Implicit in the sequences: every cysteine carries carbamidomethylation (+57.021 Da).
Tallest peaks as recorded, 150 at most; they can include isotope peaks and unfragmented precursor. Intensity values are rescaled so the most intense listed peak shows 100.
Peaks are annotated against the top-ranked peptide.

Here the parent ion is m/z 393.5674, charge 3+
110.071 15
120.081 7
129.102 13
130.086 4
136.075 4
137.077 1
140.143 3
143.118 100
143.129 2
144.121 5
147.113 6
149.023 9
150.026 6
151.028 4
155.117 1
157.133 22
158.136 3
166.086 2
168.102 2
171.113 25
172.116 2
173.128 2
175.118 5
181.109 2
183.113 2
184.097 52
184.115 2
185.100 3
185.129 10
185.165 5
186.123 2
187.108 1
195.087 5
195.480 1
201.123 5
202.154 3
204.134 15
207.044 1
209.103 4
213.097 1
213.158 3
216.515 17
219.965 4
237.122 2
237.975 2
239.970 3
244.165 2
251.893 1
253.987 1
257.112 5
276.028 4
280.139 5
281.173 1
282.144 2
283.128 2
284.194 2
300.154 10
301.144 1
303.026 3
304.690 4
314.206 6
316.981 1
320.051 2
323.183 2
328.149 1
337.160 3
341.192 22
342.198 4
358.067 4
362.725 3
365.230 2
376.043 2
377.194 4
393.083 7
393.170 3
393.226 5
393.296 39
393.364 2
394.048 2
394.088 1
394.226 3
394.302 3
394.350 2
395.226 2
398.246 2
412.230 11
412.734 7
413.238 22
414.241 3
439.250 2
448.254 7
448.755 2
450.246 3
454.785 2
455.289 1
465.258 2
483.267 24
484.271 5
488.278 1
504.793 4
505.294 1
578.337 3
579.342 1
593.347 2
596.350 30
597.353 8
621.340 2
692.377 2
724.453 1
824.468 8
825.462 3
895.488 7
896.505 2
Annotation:
y(1): 147.11
y(2): 204.13
y(3): 341.19
y(4): 412.23
y(5): 483.27
y(6): 596.35
y(7): 824.47
y(8): 895.49
y(8)^2+: 448.25
y(9)^2+: 504.79
b(2): 171.11
b(3): 284.19
b(9)^2+: 488.28
y(1)-H2O: 129.10
y(1)-NH3: 130.09
y(2)-H2O: 186.12
y(2)-NH3: 187.11
y(3)-H2O: 323.18
a(2): 143.12
LA-CO internal: 157.13
AH-CO internal: 181.11
LA internal: 185.13
VL-CO internal: 185.17
HG internal: 195.09
AH internal: 209.10
VL internal: 213.16
AAH internal: 280.14
AK(+100.02) internal: 300.15
AAHG internal: 337.16
LAAH internal: 393.23
LAK(+100.02) internal: 413.24
imm(H): 110.07
a(2) isotope: 144.12
LA-CO internal isotope: 158.14
b(2) isotope: 172.12
y(3) isotope: 342.20
LAK(+100.02) internal isotope: 414.24
y(8)^2+ isotope: 448.76
y(5) isotope: 484.27
y(9)^2+ isotope: 505.29
y(6) isotope: 597.35
Plausible peptides:
1) AVLAK(+100.02)LAAHGK, probability 0.99
Modified residues: succinylation on K5
Calculated monoisotopic mass: 1177.6819 Da
Precursor mass error: -1.3 ppm
Bond coverage: 9 of 10
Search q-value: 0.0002
Order not fixed by the main ion series: A1-V2

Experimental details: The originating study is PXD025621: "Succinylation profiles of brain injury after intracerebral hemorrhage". Taxon: Mus musculus. Proteins were digested with trypsin. Acquired on Q Exactive HF with HCD.